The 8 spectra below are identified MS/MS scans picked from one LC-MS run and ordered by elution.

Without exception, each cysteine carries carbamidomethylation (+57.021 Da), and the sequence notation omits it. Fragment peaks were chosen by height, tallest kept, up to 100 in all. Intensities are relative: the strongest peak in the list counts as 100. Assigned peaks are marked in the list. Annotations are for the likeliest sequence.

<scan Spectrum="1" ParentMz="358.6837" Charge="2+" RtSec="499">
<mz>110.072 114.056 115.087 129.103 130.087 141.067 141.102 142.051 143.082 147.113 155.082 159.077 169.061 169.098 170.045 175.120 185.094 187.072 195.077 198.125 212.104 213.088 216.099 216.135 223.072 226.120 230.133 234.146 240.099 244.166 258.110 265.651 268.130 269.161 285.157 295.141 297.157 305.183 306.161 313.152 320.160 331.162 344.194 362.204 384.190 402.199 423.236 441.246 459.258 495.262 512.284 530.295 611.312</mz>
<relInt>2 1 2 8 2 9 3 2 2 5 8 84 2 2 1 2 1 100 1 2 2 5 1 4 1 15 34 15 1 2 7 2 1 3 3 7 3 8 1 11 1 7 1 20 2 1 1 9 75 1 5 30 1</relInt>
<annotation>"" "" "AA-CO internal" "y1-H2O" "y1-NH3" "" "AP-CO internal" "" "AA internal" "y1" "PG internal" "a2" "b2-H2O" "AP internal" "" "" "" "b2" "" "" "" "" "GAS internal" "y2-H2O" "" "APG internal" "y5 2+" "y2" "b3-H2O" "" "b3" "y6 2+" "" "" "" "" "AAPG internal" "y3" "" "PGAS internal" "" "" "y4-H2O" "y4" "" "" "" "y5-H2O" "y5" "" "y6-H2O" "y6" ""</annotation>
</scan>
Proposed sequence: DAAPGASK
Certainty: confident, 99%
Runners-up: none found
Mods: none
Formula: C29H49N9O12
Measured neutral mass: 715.353 Da

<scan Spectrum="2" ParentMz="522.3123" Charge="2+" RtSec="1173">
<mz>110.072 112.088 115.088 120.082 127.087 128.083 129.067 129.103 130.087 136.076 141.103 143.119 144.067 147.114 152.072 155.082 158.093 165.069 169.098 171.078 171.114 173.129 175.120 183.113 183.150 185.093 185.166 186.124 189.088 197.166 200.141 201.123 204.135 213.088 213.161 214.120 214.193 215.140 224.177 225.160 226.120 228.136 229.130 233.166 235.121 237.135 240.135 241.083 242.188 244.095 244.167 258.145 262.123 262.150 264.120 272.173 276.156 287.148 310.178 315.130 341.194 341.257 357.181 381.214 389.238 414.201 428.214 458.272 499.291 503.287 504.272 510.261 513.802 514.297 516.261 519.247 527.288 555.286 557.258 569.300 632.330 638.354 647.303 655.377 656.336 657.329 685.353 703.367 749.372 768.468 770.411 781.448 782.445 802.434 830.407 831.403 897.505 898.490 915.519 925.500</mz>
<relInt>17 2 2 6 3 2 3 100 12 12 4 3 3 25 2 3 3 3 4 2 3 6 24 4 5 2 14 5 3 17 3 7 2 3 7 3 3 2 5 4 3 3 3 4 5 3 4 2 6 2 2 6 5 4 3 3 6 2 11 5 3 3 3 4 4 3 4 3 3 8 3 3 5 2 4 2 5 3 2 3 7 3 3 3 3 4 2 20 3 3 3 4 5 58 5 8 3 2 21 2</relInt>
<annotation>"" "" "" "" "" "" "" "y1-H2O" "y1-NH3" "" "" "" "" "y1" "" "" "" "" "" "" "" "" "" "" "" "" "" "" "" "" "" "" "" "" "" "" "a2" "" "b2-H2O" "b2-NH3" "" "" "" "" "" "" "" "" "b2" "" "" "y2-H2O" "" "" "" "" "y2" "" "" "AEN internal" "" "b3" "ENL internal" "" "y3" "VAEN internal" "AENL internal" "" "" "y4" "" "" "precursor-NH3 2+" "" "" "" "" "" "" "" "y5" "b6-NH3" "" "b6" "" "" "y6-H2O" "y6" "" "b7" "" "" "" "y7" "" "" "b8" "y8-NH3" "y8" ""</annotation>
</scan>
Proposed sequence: KIVAENLEK
Certainty: confident, 99%
Runners-up: none found
Mods: none
Formula: C46H82N12O15
Measured neutral mass: 1042.610 Da

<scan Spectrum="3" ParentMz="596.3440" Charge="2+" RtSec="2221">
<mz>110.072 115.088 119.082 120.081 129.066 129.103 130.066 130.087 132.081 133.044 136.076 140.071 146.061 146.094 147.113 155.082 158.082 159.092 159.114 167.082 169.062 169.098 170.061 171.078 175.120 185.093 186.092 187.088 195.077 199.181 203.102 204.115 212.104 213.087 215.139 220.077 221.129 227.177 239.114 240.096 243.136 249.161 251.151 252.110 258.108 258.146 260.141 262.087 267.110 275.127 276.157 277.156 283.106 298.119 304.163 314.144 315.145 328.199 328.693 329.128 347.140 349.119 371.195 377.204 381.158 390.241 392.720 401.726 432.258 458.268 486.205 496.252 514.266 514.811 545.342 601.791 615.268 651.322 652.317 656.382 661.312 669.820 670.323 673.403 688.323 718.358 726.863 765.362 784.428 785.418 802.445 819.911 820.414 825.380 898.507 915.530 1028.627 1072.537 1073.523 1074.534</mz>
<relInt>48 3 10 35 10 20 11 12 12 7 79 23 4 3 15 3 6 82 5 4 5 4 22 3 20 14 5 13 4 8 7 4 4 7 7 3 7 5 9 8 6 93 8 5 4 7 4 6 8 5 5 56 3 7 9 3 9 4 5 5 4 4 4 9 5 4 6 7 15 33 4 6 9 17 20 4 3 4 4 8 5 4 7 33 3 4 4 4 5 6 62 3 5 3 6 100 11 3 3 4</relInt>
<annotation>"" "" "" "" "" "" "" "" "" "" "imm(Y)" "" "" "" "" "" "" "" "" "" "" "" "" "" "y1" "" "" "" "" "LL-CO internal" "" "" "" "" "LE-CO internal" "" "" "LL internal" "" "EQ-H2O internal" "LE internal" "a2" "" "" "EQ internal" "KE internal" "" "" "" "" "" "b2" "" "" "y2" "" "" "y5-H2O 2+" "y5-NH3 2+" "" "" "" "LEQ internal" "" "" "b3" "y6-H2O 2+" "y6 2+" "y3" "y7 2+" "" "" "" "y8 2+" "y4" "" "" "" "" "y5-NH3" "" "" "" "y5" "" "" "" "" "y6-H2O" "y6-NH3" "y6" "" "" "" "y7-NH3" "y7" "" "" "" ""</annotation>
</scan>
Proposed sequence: YLLEQLKER
Certainty: confident, 99%
Runners-up: none found
Mods: none
Formula: C54H90N14O16
Measured neutral mass: 1190.673 Da

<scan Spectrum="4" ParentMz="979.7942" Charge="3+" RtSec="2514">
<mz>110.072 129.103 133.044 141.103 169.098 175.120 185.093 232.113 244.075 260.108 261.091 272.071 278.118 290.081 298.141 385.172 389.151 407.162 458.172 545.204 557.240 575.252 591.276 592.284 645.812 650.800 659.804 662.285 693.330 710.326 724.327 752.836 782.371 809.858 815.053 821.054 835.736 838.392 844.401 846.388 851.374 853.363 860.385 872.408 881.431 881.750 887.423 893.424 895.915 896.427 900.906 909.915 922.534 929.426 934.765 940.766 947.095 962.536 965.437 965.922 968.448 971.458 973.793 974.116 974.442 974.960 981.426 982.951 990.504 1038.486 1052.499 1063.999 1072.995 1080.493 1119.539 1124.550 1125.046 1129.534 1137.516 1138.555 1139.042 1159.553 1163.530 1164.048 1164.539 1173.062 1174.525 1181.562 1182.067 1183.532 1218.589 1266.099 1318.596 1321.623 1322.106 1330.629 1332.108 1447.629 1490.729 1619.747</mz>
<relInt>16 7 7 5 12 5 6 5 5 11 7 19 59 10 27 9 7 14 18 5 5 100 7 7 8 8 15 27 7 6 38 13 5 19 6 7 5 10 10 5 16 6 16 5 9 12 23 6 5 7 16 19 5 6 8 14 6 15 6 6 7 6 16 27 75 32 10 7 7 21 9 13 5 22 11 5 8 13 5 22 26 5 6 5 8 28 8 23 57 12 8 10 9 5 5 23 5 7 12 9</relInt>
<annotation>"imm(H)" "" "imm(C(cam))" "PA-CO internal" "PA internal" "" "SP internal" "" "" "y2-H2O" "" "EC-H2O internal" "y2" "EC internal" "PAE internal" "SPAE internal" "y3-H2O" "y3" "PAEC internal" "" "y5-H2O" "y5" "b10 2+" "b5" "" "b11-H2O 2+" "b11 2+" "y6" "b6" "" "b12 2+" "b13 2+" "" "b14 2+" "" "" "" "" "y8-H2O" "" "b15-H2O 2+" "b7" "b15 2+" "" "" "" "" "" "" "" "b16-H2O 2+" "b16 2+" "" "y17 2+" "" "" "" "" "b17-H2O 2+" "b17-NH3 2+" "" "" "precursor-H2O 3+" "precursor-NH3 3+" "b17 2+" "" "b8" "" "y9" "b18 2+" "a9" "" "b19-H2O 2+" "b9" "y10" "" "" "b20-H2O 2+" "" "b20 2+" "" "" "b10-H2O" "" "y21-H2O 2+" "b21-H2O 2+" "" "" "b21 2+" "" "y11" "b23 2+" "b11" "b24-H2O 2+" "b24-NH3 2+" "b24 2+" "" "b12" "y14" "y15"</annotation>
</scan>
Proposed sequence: SRNSFTCQVTHEGNTVEKSLSPAECV
Certainty: confident, 99%
Runners-up: none found
Mods: only the fixed ones
Formula: C120H193N37O45S2
Measured neutral mass: 2936.361 Da

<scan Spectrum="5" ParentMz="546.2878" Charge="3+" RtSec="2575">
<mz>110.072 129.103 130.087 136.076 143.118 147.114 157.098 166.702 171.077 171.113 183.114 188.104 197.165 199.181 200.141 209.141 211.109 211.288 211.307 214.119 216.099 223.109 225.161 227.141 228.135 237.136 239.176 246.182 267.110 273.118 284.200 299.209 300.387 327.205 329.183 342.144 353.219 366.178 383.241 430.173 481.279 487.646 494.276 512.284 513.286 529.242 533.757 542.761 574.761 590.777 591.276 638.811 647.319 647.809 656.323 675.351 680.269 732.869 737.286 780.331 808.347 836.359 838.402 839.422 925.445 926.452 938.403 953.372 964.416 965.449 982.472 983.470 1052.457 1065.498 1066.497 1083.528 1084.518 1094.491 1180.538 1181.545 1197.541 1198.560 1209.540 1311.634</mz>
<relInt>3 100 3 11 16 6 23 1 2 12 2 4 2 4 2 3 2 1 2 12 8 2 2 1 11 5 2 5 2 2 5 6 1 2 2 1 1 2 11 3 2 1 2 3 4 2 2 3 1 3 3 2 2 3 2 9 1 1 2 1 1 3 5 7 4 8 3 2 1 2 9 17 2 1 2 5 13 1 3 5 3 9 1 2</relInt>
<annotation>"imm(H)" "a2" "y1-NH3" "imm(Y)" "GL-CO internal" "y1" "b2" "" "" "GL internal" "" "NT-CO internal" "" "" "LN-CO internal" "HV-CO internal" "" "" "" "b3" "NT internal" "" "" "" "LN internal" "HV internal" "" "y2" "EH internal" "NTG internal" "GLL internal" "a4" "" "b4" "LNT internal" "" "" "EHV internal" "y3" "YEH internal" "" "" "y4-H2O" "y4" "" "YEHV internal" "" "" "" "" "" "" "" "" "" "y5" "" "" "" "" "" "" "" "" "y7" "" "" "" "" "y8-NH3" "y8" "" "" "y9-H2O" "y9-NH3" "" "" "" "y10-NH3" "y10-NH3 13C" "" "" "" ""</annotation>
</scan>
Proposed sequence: GVGLLNTGSYYEHVK
Certainty: confident, 99%
Runners-up: none found
Mods: none
Formula: C74H113N19O23
Measured neutral mass: 1635.842 Da

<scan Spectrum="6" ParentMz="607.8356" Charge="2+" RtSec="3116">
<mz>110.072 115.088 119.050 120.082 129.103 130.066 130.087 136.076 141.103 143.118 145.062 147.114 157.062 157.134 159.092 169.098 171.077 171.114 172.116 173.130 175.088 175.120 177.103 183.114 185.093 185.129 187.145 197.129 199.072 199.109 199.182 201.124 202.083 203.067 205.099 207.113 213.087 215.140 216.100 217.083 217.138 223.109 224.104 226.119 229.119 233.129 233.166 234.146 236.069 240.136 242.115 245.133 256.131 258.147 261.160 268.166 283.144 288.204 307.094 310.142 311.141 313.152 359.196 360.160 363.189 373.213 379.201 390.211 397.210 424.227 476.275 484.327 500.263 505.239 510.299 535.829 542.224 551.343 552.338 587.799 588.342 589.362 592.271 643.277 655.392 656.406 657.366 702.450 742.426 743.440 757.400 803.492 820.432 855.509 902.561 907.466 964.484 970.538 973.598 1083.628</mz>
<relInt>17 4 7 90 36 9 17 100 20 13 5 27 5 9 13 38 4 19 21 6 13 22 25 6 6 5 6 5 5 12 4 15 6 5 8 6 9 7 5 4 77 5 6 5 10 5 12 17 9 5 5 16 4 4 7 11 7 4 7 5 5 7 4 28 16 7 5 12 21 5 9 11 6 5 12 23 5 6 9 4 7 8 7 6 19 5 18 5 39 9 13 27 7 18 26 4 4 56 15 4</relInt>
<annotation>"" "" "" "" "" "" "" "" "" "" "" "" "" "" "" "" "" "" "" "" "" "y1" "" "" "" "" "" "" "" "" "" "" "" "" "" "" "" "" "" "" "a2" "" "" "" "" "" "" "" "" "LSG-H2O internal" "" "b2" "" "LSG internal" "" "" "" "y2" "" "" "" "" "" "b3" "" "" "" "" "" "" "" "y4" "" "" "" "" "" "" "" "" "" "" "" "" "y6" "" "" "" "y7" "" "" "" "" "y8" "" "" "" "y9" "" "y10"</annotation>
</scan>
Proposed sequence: MIDLSGNPVLR
Certainty: confident, 99%
Runners-up: none found
Mods: none
Formula: C52H91N15O16S
Measured neutral mass: 1213.657 Da

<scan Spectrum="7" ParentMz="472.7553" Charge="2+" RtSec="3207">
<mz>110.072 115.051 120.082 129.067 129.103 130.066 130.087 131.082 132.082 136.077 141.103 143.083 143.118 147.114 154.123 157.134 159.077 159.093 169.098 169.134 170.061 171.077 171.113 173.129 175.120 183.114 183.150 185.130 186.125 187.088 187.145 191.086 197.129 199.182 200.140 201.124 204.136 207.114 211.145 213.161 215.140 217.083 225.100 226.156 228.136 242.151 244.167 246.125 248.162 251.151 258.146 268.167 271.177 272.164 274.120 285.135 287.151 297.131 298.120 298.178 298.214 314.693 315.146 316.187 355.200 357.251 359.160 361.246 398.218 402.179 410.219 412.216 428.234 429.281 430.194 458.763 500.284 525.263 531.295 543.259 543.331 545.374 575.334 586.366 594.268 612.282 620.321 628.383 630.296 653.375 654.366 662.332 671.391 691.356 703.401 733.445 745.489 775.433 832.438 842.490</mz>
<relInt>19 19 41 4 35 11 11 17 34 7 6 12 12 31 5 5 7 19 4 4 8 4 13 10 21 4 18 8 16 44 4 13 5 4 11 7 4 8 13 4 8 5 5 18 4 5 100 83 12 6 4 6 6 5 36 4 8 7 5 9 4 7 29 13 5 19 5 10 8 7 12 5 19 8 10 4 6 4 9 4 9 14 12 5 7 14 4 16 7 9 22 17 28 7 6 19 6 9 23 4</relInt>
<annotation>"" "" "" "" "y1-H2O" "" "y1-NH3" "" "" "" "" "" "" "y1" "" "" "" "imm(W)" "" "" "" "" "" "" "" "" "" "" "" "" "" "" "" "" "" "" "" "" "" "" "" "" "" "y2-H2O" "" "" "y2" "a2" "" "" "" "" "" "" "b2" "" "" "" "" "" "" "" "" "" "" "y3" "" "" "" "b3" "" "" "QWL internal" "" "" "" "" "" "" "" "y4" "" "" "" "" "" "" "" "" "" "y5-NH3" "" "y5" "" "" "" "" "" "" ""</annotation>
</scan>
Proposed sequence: SWQWLPK
Certainty: confident, 98%
Runners-up: none found
Mods: none
Formula: C47H65N11O10
Measured neutral mass: 943.496 Da

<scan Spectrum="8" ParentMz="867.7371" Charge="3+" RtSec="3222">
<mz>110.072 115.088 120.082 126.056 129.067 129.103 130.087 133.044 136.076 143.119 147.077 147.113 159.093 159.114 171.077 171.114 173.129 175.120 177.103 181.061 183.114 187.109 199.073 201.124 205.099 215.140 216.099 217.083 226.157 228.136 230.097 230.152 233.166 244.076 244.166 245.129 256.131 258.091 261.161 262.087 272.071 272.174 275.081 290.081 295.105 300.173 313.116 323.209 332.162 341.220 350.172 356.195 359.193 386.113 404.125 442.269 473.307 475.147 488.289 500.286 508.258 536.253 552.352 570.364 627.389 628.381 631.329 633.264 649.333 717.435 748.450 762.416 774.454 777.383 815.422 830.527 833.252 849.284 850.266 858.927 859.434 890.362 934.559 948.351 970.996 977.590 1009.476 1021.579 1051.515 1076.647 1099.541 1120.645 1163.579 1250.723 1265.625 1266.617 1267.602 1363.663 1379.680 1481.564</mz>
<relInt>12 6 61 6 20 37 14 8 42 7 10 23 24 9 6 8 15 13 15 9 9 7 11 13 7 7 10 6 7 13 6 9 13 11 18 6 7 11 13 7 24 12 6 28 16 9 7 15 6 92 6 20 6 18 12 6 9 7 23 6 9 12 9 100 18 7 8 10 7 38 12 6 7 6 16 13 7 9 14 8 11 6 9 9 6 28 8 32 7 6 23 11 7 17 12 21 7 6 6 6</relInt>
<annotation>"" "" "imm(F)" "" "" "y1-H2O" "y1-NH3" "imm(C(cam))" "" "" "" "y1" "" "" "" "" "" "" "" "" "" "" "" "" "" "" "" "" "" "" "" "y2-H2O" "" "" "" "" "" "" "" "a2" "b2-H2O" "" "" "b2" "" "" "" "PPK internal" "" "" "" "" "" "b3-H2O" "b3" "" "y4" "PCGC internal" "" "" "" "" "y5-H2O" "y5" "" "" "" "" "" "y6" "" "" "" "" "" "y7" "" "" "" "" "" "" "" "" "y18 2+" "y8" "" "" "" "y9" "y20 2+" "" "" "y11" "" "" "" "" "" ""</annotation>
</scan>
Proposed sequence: ECNPCGCTGSEVSSVFIFPPKTK
Certainty: confident, 99%
Runners-up: none found
Mods: only the fixed ones
Formula: C111H173N29O37S3
Measured neutral mass: 2600.189 Da

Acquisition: The sample material stems from Homo sapiens. Proteins were cut into peptides with trypsin. Measured on Q Exactive (HCD).